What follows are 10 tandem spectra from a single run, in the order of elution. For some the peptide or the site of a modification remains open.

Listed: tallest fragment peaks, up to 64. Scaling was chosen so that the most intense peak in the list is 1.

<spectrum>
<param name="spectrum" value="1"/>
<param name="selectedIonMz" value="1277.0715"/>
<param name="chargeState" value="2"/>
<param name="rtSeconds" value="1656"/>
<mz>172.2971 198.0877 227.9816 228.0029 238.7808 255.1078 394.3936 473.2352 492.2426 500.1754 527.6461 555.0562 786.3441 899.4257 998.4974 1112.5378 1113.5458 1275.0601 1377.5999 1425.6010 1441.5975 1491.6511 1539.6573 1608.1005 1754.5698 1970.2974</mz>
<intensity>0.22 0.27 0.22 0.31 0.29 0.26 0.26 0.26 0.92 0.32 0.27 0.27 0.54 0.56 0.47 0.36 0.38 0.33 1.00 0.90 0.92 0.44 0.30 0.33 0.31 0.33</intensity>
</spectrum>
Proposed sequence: [Delta:H(2)C(2)]-MKEDGQAIVNP[Oxidation]GYENNQMSGGSGK
Conf.: 15%
Lower-ranked matches: [Delta:H(2)C(2)]-MKEDGQAIVNPGYENNQM[Oxidation]SGGSGK 15%
The fragments leave the site open.
Peak assignments (first sequence): 492.24 y6, 786.34 b7, 899.43 b8, 998.50 b9, 1112.54 b10, 1113.55 b10 13C, 1441.60 y14

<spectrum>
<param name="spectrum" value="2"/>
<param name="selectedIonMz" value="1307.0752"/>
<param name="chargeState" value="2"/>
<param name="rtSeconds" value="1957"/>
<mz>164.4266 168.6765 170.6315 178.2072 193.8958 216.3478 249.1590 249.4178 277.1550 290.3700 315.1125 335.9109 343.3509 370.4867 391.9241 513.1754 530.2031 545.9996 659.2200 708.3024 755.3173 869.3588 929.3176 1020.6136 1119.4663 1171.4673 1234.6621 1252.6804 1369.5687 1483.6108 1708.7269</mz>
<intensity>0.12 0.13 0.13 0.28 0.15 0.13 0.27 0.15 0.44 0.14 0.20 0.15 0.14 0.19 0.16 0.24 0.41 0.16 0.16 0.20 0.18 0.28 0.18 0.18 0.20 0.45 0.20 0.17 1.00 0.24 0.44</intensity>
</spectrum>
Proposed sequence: YIVPGC[Carbamidomethyl]TNPQNPTGTW[Trp->Kynurenin]DGSGAC[Carbamidomethyl]EK
Conf.: 35%
Peak assignments: 249.16 a2, 277.16 b2, 315.11 int(PGC[Carbamidomethyl]), 530.20 int(PGC[Carbamidomethyl]TN), 708.30 y7, 1119.47 y21++, 1171.47 y11, 1369.57 y13, 1483.61 y14, 1708.73 y16

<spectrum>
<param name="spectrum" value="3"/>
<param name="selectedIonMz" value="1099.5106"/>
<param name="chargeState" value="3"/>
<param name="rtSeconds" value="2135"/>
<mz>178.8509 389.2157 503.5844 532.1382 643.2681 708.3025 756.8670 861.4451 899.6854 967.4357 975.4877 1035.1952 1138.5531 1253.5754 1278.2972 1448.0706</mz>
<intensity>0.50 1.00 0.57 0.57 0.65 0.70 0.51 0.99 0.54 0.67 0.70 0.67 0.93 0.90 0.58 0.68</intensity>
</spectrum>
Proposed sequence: FGVGYRGDDYGNNIASAATLDYNSSGQINQK isolated at M+1
Conf.: 50%
Peak assignments: 389.22 y3, 708.30 b13++, 861.45 y8, 967.44 b9, 975.49 y9, 1138.55 y10, 1253.58 y11

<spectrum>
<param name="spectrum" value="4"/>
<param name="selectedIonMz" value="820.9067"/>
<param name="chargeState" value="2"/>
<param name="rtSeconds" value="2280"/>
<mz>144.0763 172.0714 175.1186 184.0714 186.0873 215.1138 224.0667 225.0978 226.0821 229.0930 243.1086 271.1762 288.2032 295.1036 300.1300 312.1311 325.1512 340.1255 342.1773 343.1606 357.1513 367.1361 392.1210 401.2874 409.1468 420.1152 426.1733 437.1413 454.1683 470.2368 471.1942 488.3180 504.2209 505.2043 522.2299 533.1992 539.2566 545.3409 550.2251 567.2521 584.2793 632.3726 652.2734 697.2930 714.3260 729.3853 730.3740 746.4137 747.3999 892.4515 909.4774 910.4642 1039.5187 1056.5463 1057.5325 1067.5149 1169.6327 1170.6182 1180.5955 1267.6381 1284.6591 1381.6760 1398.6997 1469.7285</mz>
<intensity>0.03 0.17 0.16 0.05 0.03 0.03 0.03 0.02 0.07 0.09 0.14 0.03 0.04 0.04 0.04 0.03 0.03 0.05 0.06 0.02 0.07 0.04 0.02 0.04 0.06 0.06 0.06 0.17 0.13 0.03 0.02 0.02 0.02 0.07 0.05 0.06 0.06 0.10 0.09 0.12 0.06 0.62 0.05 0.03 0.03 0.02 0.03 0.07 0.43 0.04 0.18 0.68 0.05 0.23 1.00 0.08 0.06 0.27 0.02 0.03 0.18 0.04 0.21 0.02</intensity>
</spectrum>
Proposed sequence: NGANNLFYN[Deamidated]SGSLIR
Conf.: 99%
Mods: deamidation on N9; Theoretical neutral mass: 1639.7954 Da
Peak assignments: 144.08 a2, 172.07 b2, 175.12 y1, 186.09 int(AN), 215.11 a3, 225.10 b3-H2O, 226.08 b3-NH3, 229.09 int(NN), 243.11 b3, 271.18 y2-NH3, 288.20 y2, 300.13 int(ANN), 340.13 b4-NH3, 342.18 int(NNL), 357.15 b4, 401.29 y3, 454.17 b5-NH3, 471.19 b5, 488.32 y4, 545.34 y5, 567.25 b6-NH3, 584.28 b6, 632.37 y6, 714.33 b7-NH3, 729.39 y7-H2O, 730.37 y7-NH3, 747.40 y7, 892.45 y8-H2O, 910.46 y8, 1039.52 y9-H2O, 1057.53 y9, 1170.62 y10, 1267.64 y11-NH3, 1284.66 y11, 1381.68 y12-NH3, 1398.70 y12, 1469.73 y13

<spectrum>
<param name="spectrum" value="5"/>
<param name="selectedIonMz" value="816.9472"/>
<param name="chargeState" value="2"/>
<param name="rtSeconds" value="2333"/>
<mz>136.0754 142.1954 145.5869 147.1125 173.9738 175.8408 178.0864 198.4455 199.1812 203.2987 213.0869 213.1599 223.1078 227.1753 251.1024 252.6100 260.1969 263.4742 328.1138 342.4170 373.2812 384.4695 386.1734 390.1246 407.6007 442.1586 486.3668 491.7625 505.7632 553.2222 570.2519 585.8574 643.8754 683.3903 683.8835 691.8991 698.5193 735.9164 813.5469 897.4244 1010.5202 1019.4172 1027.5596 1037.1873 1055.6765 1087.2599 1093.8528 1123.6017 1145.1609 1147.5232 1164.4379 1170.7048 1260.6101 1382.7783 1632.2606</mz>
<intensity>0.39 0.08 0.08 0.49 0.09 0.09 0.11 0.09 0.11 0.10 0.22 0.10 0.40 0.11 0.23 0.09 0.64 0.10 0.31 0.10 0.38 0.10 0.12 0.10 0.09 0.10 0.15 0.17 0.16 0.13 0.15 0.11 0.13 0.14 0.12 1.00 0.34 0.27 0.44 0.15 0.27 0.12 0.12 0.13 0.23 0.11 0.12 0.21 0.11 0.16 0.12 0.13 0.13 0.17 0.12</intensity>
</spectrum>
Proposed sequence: YSPDDNKN[Deamidated]LVLLLK
Conf.: 95%
Mods: deamidation on N8; Theoretical neutral mass: 1631.8770 Da
Peak assignments: 136.08 Imm-Y, 147.11 y1, 199.18 int(LL-CO), 213.09 int(PD), 213.16 int(LV), 223.11 a2, 227.18 int(LL), 251.10 b2, 260.20 y2, 328.11 int(PDD), 373.28 y3, 442.16 int(PDDN), 486.37 y4, 570.25 int(PDDNK), 585.86 y10++, 683.39 y12-NH3++, 691.90 y12++, 698.52 y6, 813.55 y7, 1055.68 y9, 1147.52 b10, 1170.70 y10, 1260.61 b11, 1382.78 y12

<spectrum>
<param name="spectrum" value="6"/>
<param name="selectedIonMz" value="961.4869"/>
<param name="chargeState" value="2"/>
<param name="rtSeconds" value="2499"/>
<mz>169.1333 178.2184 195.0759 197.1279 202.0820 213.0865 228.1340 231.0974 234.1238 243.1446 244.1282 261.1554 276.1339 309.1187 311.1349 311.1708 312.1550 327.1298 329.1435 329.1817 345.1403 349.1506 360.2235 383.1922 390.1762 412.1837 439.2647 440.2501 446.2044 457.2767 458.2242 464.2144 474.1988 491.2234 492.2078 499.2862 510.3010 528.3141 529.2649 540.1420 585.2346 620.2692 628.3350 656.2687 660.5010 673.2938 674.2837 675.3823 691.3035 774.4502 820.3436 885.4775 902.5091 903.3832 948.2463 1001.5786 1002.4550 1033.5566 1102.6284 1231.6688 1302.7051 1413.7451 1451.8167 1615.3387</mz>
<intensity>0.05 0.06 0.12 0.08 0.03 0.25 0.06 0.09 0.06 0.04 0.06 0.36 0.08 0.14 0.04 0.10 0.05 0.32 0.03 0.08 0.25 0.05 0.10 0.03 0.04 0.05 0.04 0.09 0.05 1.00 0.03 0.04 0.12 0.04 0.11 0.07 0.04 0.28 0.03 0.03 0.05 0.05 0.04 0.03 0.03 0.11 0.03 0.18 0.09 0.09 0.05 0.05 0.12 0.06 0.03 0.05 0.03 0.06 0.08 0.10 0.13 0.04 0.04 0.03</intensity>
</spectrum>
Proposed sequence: [Acetyl]-TSNFQAETVQVFAPVNK
Conf.: 85%
Mods: acetylation on the N-terminus; Theoretical neutral mass: 1920.9581 Da
Peak assignments: 169.13 int(PV-CO), 197.13 int(PV), 202.08 int(SN), 213.09 b2-H2O, 228.13 int(VQ), 231.10 b2, 243.14 y2-H2O, 244.13 y2-NH3, 261.16 y2, 276.13 int(FQ), 311.13 int(QAE-H2O), 311.17 int(PVN), 327.13 b3-H2O, 329.14 int(QAE), 329.18 int(TVQ), 345.14 b3, 349.15 int(SNF), 360.22 y3, 390.18 int(NFQ), 439.26 y4-H2O, 440.25 y4-NH3, 457.28 y4, 458.22 int(ETVQ), 464.21 a4, 474.20 b4-H2O, 492.21 b4, 528.31 y5, 620.27 b5, 673.29 b6-H2O, 674.28 b6-NH3, 675.38 y6, 691.30 b6, 774.45 y7, 820.34 b7, 885.48 y8-NH3, 902.51 y8, 903.38 b8-H2O, 1001.58 y9, 1002.46 b9-H2O, 1102.63 y10, 1231.67 y11, 1302.71 y12, 1413.75 y13-NH3

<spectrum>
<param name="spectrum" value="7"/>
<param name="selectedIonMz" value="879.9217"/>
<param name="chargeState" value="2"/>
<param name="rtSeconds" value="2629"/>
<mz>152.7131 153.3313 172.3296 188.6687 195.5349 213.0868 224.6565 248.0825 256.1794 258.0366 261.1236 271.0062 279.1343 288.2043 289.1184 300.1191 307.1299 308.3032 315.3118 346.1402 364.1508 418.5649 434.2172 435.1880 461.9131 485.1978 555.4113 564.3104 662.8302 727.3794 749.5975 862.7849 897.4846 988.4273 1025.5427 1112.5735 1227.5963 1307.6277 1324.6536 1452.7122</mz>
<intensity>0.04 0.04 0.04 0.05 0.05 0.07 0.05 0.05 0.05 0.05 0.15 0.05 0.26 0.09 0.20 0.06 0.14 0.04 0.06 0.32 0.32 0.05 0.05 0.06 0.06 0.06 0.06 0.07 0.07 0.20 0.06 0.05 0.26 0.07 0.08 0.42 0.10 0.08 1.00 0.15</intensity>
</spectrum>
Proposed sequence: [Acetyl]-TYGAPDSQGIYFELR
Conf.: 70%
Peak assignments: 213.09 int(PD), 279.13 a2, 288.20 y2, 289.12 b2-H2O, 300.12 int(PDS), 307.13 b2, 346.14 b3-H2O, 364.15 b3, 435.19 b4, 485.20 int(PDSQG), 564.31 y4, 662.83 y11++, 727.38 y5, 897.48 y7, 1025.54 y8, 1112.57 y9, 1227.60 y10, 1307.63 y11-NH3, 1324.65 y11, 1452.71 y13

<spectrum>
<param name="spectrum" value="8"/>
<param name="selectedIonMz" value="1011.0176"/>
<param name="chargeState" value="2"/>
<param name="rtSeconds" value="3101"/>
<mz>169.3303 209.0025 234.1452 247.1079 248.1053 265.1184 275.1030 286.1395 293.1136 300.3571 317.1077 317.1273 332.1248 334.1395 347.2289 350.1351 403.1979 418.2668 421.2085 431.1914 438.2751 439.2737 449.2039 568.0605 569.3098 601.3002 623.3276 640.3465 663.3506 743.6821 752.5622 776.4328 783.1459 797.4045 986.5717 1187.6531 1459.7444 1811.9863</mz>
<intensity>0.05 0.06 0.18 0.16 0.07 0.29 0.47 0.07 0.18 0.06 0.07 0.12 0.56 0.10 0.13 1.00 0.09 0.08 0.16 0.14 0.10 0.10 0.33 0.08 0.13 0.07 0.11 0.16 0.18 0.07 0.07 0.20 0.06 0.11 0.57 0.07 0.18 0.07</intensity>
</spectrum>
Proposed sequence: [Acetyl]-SYGVLGDTAEPLLNMAISK
Conf.: 85%
Mods: acetylation on the N-terminus; Theoretical neutral mass: 2020.0187 Da
Peak assignments: 234.15 y2, 265.12 a2, 275.10 b2-H2O, 286.14 int(LGD), 293.11 b2, 317.13 int(NMA), 332.12 b3-H2O, 347.23 y3, 350.14 b3, 418.27 y4, 421.21 a4, 431.19 b4-H2O, 438.28 int(PLLN), 449.20 b4, 569.31 int(PLLNM), 601.30 b6-H2O, 640.35 int(PLLNMA), 663.35 y6, 776.43 y7, 986.57 y9, 1459.74 y14

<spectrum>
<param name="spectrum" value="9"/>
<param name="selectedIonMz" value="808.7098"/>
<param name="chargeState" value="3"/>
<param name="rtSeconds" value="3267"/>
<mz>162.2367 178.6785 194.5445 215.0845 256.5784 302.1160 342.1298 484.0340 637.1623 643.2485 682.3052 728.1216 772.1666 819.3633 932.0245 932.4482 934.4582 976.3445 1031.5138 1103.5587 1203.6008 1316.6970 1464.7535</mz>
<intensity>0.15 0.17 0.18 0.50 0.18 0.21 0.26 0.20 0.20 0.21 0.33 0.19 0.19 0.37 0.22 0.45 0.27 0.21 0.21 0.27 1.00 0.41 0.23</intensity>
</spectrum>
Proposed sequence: [Delta:H(2)C(2)]-MGSPEDFGNFITAVIHEGSFDK
Conf.: 40%
Peak assignments: 215.08 b2, 302.12 b3, 342.13 int(PED), 643.25 b6, 682.31 y6, 819.36 y7, 932.45 y8, 1031.51 y9, 1203.60 y11, 1316.70 y12

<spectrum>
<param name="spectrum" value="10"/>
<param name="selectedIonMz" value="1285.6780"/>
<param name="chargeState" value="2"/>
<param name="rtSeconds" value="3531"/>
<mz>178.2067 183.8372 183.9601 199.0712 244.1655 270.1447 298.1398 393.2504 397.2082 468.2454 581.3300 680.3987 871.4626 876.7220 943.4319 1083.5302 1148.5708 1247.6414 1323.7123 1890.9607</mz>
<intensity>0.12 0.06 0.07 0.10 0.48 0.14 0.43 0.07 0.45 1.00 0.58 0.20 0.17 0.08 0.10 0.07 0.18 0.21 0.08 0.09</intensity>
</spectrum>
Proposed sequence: [Delta:H(2)C(2)]-DGVVALVSDITNIVNYGNQNTIPK
Conf.: 40%
Peak assignments: 199.07 b2, 244.17 y2, 270.14 a3, 298.14 b3, 397.21 b4, 468.25 b5, 581.33 b6, 680.40 b7, 871.46 y8, 1148.57 y10, 1247.64 y11, 1323.71 b13, 1890.96 y17

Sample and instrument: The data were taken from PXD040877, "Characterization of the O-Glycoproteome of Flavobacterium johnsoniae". Organism(s): Flavobacterium johnsoniae UW101. The study characterises the O-glycoproteome of the gliding Bacteroidota bacterium Flavobacterium johnsoniae, identifying glycosylation sites and the major glycan structure. Cells were fractionated into membrane (cell envelope), soluble and culture fluid fractions. Each fraction was separated by SDS-PAGE into 12 bands and analysed. Recorded for this sample: strain: UW101; extract: SDS-PAGE gel bands, trypsin digest. The peptides come from proteins digested with trypsin. The instrument in this experiment was Orbitrap Fusion Lumos.